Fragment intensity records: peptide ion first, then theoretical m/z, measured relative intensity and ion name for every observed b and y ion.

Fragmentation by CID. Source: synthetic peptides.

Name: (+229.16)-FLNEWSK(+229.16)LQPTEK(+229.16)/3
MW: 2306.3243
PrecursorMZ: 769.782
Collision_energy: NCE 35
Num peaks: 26
376.28 14 y1
377.24 12 b1
490.32 7 b2
505.32 6 y2
604.37 5 b3
606.37 6 y3
651.41 8 y7^2
682.39 26 b7^2
694.93 7 y8^2
703.42 100 y4
733.41 16 b4
738.93 34 b8^2
787.97 25 y9^2
802.96 81 b9^2
831.48 10 y5
852.49 6 y10^2
902.01 5 b11^2
909.51 16 y11^2
919.49 7 b5
944.56 12 y6
966.05 29 y12^2
1006.52 4 b6
1301.82 1 y7
1363.78 4 b7
1476.86 2 b8
1604.92 3 b9

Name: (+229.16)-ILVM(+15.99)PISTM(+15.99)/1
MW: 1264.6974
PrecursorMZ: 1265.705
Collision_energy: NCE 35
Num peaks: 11
456.34 29 b2
555.41 63 b3
564.27 15 y5
702.44 100 b4
711.31 10 y6
799.49 4 b5
810.37 3 y7
912.58 74 b6
923.46 9 y8
999.61 39 b7
1100.66 56 b8

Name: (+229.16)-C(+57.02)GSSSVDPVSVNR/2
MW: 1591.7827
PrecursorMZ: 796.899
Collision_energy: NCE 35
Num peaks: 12
390.20 2 b1
475.26 1 y4
534.25 2 b3
671.38 100 y6
708.32 3 b5
807.39 2 b6
922.41 92 b7
972.51 1 y9
1059.54 1 y10
1118.53 2 b9
1203.60 3 y12
1418.68 1 b12

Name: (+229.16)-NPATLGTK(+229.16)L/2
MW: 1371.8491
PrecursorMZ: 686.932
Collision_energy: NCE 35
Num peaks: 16
344.21 48 b1
441.27 5 b2
489.36 8 y2
512.30 11 b3
515.33 4 y8^2
590.41 8 y3
613.35 15 b4
621.38 36 b8^2
647.43 38 y4
726.43 13 b5
760.51 18 y5
783.46 5 b6
861.56 21 y6
884.50 5 b7
932.60 7 y7
1029.65 100 y8

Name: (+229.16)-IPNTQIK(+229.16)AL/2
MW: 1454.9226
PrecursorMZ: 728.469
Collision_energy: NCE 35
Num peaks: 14
343.25 33 b1
554.35 2 b3
557.35 7 y8^2
560.40 7 y3
627.40 16 b7^2
655.40 2 b4
662.92 17 b8^2
673.48 5 y4
783.46 3 b5
801.54 2 y5
896.54 3 b6
902.59 3 y6
1016.63 1 y7
1113.68 100 y8

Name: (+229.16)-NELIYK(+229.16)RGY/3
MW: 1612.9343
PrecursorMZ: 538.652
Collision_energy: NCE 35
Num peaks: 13
239.10 5 y2
344.21 14 b1
395.20 5 y3
458.27 14 y5^2
473.26 100 b2
514.81 5 y6^2
571.35 76 y7^2
586.34 71 b3
610.38 57 b6^2
635.87 19 y8^2
699.42 48 b4
862.49 5 b5
915.52 5 y5

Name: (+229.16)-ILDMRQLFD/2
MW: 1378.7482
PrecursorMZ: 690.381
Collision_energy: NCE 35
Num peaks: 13
343.25 7 b1
429.76 5 b5^2
456.34 6 b2
493.79 5 b6^2
550.33 8 b7^2
571.37 100 b3
623.86 36 b8^2
678.36 2 y5
702.41 2 b4
809.40 94 y6
858.51 2 b5
924.42 4 y7
1037.51 8 y8

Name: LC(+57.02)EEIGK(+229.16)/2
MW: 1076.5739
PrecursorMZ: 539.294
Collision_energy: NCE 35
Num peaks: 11
274.12 16 b2
376.28 12 y1
403.16 9 b3
433.30 100 y2
482.75 6 y6^2
532.21 15 b4
546.38 25 y3
645.29 43 b5
675.42 15 y4
702.31 5 b6
804.47 27 y5

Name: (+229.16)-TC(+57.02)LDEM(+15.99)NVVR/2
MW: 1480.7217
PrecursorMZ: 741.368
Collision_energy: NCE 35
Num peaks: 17
274.19 2 y2
331.22 6 b1
373.26 2 y3
487.30 1 y4
491.25 5 b2
576.26 3 y9^2
634.33 11 y5
719.36 100 b4
763.38 51 y6
848.40 21 b5
878.40 6 y7
991.49 7 y8
995.44 4 b6
1109.48 4 b7
1151.52 7 y9
1208.55 6 b8
1307.62 10 b9

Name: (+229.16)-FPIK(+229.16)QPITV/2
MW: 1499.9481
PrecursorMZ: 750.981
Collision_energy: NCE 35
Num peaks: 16
377.24 33 b1
429.27 4 y4
472.82 10 b4^2
474.29 3 b2
536.85 48 b5^2
557.33 1 y5
562.87 8 y8^2
585.38 9 b6^2
587.38 5 b3
641.92 100 b7^2
692.44 53 b8^2
914.59 7 y6
944.63 5 b4
1027.67 2 y7
1072.69 12 b5
1124.72 64 y8

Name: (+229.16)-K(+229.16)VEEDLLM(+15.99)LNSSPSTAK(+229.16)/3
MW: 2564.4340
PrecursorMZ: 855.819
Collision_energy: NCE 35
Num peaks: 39
366.73 3 y5^2
376.28 8 y1
408.27 2 b3^2
410.24 1 y6^2
447.31 7 y2
472.79 2 b4^2
530.31 25 b5^2
548.36 5 y3
567.32 1 y9^2
587.43 14 b1
635.39 6 y4
643.39 22 b7^2
716.91 55 b8^2
732.45 100 y5
773.45 49 b9^2
811.44 2 y13^2
815.54 3 b3
819.48 30 y6
830.47 58 b10^2
873.99 22 b11^2
875.96 1 y14^2
906.51 25 y7
917.51 36 b12^2
944.58 2 b4
1009.55 4 b14^2
1020.55 23 y8
1059.61 8 b5
1095.59 6 b16^2
1133.64 9 y9
1172.69 6 b6
1280.67 5 y10
1285.78 10 b7
1393.76 1 y11
1432.81 4 b8
1506.84 3 y12
1545.90 2 b9
1659.94 1 b10
1746.97 1 b11
1834.00 2 b12